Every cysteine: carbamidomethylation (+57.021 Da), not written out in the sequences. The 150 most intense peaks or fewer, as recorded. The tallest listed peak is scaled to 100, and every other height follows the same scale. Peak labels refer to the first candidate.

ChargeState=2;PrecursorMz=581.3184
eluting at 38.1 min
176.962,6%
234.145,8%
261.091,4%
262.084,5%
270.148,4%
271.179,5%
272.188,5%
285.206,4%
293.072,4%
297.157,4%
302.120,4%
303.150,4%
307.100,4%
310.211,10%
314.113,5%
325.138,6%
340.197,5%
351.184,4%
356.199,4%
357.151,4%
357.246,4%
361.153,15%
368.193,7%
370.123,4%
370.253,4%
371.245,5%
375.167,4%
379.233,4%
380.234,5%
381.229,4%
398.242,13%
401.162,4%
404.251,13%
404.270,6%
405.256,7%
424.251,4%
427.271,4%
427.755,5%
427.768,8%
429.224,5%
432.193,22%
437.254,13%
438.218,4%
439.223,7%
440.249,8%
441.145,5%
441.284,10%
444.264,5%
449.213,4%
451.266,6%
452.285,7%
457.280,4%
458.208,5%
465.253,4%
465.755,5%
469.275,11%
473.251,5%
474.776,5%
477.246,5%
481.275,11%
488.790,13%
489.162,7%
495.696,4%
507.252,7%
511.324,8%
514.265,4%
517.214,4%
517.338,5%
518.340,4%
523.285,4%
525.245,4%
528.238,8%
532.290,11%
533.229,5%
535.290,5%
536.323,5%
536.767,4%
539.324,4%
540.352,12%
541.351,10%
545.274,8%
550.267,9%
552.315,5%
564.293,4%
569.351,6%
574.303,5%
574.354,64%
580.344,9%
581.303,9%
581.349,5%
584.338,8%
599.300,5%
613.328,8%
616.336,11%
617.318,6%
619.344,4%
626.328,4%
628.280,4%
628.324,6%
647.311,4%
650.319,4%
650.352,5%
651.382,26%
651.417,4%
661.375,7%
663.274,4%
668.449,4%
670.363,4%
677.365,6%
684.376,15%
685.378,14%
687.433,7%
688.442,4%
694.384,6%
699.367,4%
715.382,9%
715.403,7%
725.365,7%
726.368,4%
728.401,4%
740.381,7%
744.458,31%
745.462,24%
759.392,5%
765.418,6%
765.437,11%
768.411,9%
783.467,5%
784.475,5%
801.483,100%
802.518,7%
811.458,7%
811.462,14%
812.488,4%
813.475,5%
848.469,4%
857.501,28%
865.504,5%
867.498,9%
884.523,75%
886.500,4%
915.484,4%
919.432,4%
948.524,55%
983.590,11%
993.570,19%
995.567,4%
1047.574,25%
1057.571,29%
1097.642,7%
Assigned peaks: 234.145 -> y2; 404.251 -> y4; 517.338 -> y5; 574.354 -> y6; 687.433 -> y7; 744.458 -> y8; 801.483 -> y9; 948.524 -> y10; 1047.574 -> y11; 361.153 -> b3; 783.467 -> y9-H2O; 884.523 -> y10-CH4SO; 465.755 -> y10-H2O^2; 983.590 -> y11-CH4SO; 297.157 -> b3-CH4SO; 581.303 -> b7-CH4SO; 628.280 -> b7-NH3; 694.384 -> b8-CH4SO; 740.381 -> b8-H2O; 262.084 -> M[Oxidation]GG internal; 375.167 -> M[Oxidation]GGL internal; 405.256 -> y4 13C; 688.442 -> y7 13C; 745.462 -> y8 13C
ID: NVM[Oxidation]GGLGLAVSK (confidence 99%)
Calculated monoisotopic mass: 1160.6223 Da; Error: -0.1 ppm; Intensity explained: 36%; Cleavages seen: 9 of 11; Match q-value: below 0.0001; Source protein: Hemoglobin, alpha embryonic 5 (LOC116044345, A0A8D0D5R6)

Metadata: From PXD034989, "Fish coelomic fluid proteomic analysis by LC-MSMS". Proteins were subjected to digestion with trypsin. Mass spectrometer used: timsTOF Pro.